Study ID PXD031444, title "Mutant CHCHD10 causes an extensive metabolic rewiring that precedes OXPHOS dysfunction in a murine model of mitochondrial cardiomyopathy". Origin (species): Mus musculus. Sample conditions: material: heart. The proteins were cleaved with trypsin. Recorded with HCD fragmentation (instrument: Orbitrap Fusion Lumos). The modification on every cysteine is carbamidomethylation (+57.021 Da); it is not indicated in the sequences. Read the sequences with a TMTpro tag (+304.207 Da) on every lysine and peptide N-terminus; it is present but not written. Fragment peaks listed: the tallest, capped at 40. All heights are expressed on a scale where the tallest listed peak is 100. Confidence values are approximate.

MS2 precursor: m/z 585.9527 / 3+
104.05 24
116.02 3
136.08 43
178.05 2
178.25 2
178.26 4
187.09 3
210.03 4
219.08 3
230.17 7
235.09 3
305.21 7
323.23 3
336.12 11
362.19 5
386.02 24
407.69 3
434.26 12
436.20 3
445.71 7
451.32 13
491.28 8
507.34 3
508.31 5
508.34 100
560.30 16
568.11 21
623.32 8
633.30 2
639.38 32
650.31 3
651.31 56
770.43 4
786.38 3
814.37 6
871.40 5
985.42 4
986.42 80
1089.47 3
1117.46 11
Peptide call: EGCYGDMMGK
Estimated confidence: confident
Other possibilities: none
Modifications: only the fixed ones
Chemical formula: C61[13C]14H120N14[15N]4O23S3
Theoretical neutral mass: 1754.8287 Da
Share of listed intensity explained: 77%
Cleavages seen: 9 of 9
From protein: Versican core protein (Vcan, Q62059)
Location: 215-224
Protein's organism: Mus musculus
Neutral mass: 1754.836 Da
Marked peaks:
104.05 24 imm(M)
116.02 3 n/a
136.08 43 imm(Y)
178.05 2 n/a
178.25 2 n/a
178.26 4 n/a
187.09 3 n/a
210.03 4 n/a
219.08 3 n/a
230.17 7 n/a
235.09 3 n/a
305.21 7 tag ion
323.23 3 n/a
336.12 11 internal YGD
362.19 5 n/a
386.02 24 n/a
407.69 3 n/a
434.26 12 b1
436.20 3 n/a
445.71 7 n/a
451.32 13 y1
491.28 8 b2
507.34 3 n/a
508.31 5 n/a
508.34 100 y2
560.30 16 n/a
568.11 21 n/a
623.32 8 a3
633.30 2 b3-H2O
639.38 32 y3
650.31 3 n/a
651.31 56 b3
770.43 4 y4
786.38 3 a4
814.37 6 b4
871.40 5 b5
985.42 4 n/a
986.42 80 b6
1089.47 3 a7
1117.46 11 b7